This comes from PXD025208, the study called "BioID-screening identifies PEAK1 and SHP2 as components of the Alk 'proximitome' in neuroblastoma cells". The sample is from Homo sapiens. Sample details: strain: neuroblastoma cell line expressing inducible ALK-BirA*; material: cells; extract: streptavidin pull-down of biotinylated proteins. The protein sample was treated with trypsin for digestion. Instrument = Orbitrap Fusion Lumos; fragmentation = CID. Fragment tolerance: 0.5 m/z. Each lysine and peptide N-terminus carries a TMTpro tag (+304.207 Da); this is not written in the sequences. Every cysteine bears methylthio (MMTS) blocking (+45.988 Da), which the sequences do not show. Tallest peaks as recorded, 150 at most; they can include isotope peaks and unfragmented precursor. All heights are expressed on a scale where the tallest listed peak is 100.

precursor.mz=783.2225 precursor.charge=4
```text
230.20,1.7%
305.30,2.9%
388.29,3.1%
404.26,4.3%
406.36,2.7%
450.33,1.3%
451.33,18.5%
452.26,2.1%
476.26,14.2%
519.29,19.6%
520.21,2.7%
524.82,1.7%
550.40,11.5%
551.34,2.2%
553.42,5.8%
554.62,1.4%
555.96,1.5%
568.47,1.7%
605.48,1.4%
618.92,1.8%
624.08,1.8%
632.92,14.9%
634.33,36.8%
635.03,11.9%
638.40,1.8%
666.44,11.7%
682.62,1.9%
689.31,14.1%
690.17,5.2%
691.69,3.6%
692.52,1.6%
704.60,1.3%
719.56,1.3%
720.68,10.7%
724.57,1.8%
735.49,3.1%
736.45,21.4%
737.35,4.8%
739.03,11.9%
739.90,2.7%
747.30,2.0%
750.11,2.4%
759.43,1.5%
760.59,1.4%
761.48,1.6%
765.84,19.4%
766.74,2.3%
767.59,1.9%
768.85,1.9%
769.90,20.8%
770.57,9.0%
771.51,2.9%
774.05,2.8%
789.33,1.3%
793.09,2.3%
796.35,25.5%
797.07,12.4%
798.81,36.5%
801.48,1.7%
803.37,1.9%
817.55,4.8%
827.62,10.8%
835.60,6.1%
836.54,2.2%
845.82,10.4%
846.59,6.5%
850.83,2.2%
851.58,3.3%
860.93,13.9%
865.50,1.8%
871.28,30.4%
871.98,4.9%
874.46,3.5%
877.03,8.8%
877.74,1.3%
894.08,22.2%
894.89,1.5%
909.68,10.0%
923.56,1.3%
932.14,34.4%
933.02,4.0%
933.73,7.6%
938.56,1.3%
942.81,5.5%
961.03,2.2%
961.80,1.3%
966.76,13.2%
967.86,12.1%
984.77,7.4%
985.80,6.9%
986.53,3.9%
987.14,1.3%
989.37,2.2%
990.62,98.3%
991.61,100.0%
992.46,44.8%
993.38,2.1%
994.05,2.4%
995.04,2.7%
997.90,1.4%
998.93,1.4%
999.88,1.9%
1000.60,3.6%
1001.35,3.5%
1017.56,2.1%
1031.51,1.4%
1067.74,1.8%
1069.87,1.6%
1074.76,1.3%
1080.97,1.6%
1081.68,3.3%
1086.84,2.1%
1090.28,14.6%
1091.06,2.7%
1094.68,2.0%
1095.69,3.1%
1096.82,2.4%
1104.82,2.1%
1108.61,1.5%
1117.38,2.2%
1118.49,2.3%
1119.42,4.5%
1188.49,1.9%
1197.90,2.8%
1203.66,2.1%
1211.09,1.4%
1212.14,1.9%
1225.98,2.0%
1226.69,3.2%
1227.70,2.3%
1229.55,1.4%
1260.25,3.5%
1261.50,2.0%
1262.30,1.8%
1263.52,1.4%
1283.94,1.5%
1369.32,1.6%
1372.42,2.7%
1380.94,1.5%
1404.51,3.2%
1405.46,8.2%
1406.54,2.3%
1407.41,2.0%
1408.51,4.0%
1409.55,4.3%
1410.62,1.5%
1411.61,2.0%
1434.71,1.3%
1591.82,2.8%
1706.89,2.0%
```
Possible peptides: {"VDKPSEIVDVGDKVWVK": "secure"}
Modified residues: only the fixed ones | Elemental formula: C119[13C]28H241N25[15N]8O39 | Precursor mass error: +0.6 ppm | Explained intensity: 45% | Observed mass: 3128.861 Da | Order not shown by the fragments: P4-E6
Marked peaks: b1 (404.26), y1 (451.33), y1 13C (452.26), b3++ (476.26), b2 (519.29), b2 13C (520.21), y2 (550.40), y2 13C (551.34), b6++ (632.92), y5++ (634.33), b7++ or y13-NH3+++ (689.31), y7++ (720.68), y3 (736.45), y3 13C (737.35), b8++ (739.03), b13+++ (765.84), y8++ (769.90), b9++ (796.35), b14+++ (798.81), y4-H2O (817.55), y9++ (827.62), y4 (835.60), y4 13C (836.54), b10++ (845.82), b15+++ (860.93), y15+++ (871.28), b11++ (874.46), y10++ (877.03), b16+++ (894.08), y16+++ (909.68), b12++ (932.14), y14++ (1090.28), b14++ (1197.90), b9 (1591.82)